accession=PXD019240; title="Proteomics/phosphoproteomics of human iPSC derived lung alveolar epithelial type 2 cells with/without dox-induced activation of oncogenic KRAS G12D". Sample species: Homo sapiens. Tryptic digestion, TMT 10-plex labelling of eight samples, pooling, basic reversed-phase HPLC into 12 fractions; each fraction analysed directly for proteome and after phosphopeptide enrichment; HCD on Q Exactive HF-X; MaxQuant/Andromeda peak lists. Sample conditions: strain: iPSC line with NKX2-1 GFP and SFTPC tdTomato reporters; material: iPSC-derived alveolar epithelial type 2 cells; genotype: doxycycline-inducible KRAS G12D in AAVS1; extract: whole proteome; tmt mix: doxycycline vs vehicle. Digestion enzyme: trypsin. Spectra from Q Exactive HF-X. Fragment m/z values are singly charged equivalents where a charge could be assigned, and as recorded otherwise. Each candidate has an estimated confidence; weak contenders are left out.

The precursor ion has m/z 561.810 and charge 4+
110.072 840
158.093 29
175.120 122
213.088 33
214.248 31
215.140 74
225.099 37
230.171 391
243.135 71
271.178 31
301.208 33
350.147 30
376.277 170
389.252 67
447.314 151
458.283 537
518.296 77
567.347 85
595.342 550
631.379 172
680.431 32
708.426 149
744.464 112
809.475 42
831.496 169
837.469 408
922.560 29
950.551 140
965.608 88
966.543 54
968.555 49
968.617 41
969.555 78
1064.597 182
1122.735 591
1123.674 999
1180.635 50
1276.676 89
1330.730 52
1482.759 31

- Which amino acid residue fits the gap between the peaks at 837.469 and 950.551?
  Gap 113.082: leucine or isoleucine (L/I), residue mass 113.084.

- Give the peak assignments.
  110.072 → Imm-H
158.093 → y1-17
175.120 → y1
213.088 → int. PD
215.140 → int. TL
225.099 → int. HS
230.171 → tag ion
243.135 → int. LE
271.178 → y2-17
350.147 → int. PDH
389.252 → y3
458.283 → b1
518.296 → y4
567.347 → a2
595.342 → b2
631.379 → y5
680.431 → a3
708.426 → b3
744.464 → y6
809.475 → a4
831.496 → y7
837.469 → b4
922.560 → a5
950.551 → b5
968.555 → y8
1064.597 → b6
1180.635 → y10
1276.676 → b8
1482.759 → b10-18

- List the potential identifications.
  [TMT6plex]-K[Succinyl]HLEINPDHSIIETLR [90%]

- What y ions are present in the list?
  y1, y3, y4, y5, y6, y7, y8 and y10.